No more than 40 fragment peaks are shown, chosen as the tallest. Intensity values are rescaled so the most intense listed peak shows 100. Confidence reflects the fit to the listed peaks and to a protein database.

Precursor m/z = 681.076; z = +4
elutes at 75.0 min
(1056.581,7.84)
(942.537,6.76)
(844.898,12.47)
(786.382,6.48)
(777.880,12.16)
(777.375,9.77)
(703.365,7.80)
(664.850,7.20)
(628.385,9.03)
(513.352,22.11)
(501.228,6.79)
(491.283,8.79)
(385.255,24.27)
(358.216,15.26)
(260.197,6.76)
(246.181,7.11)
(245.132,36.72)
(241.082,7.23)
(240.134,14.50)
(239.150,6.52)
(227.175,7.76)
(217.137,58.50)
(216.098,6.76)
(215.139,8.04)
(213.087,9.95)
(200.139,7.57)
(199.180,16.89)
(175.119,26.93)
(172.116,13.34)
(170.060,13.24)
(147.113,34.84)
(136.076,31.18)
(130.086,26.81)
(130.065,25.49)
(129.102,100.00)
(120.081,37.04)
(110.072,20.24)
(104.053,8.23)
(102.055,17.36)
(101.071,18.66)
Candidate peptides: {"KQEDFEQKYNFRFEEPDSASVK": "90%"}
Modified residues: none
Elemental formula: C121H177N31O41
Share of listed intensity explained: 46%
Backbone bonds with an ion: 6 of 21
Species: Homo sapiens
Measured neutral mass: 2720.275 Da
What each peak is: 147.113: y1, 246.181: y2, 491.283: y5, 703.365: y7, 844.898: y14²⁺, 501.228: b4, 129.102: y1-H2O, 130.086: y1-NH3, 239.150: b2-H2O, 240.134: b2-NH3, 120.081: b2-H2O²⁺, 101.071: imm(Q), 102.055: imm(E), 136.076: imm(Y)

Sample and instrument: Sample species: Homo sapiens. The sample was digested using trypsin. Precursor fragmentation: HCD.